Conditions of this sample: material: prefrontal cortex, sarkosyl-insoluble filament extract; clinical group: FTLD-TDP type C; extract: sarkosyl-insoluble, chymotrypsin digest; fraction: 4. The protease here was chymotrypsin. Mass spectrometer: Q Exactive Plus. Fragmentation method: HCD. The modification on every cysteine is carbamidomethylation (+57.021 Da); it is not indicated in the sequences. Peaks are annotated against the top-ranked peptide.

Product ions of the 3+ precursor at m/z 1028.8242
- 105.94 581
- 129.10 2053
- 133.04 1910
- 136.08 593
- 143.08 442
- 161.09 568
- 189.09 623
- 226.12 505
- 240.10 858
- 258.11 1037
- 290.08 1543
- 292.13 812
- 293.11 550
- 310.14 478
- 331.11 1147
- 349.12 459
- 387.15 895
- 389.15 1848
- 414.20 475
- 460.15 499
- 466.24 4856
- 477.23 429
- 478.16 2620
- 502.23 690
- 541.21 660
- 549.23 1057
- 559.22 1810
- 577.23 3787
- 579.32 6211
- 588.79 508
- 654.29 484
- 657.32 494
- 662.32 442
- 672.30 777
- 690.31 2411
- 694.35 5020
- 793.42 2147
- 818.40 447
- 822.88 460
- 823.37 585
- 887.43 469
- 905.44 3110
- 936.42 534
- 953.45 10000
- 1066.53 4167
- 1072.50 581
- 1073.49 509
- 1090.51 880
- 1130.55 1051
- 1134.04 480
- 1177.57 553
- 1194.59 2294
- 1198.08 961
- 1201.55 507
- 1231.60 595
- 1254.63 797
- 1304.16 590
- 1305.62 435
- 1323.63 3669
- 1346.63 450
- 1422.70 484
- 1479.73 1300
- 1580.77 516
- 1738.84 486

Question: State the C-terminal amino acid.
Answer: The residue is tyrosine (Y).

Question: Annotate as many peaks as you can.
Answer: 133.04 = Imm-C(cam); 136.08 = Imm-Y; 161.09 = a2; 189.09 = b2; 226.12 = int PQ; 240.10 = int EQ-H2O; 258.11 = int EQ; 290.08 = int CE; 292.13 = y2-H2O; 293.11 = y2-NH3; 310.14 = y2; 331.11 = b3-H2O; 349.12 = b3; 389.15 = int CEV; 460.15 = b4-H2O; 466.24 = y3; 477.23 = y7++; 478.16 = b4; 502.23 = int CEVI; 549.23 = a5; 559.22 = b5-H2O; 577.23 = b5; 579.32 = y4; 588.79 = y9-H2O++; 662.32 = y10++; 672.30 = b6-H2O; 690.31 = b6; 694.35 = y5; 793.42 = y6; 818.40 = b7; 822.88 = b16-H2O++; 823.37 = b16-NH3++; 887.43 = b8-H2O; 905.44 = b8; 936.42 = y7-NH3; 953.45 = y7; 1066.53 = y8; 1090.51 = y19++; 1130.55 = b10; 1134.04 = y20++; 1177.57 = y9-NH3; 1194.59 = y9; 1198.08 = y21++; 1231.60 = b11; 1304.16 = y23++; 1305.62 = y10-H2O; 1323.63 = y10; 1346.63 = b12; 1422.70 = y11; 1479.73 = y12; 1580.77 = y13; 1738.84 = y15

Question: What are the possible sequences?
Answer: STCEVIKSPQTN[Deamidated]GTTGVEQICVDIRQY
Est. probability: 99%

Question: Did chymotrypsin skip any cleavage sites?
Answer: No.

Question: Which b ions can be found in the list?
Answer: b2, b3, b4, b5, b6, b7, b8, b10, b11 and b12.

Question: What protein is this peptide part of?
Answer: Neuronal membrane glycoprotein M6-b (GPM6B, Q13491), residues 166 to 192.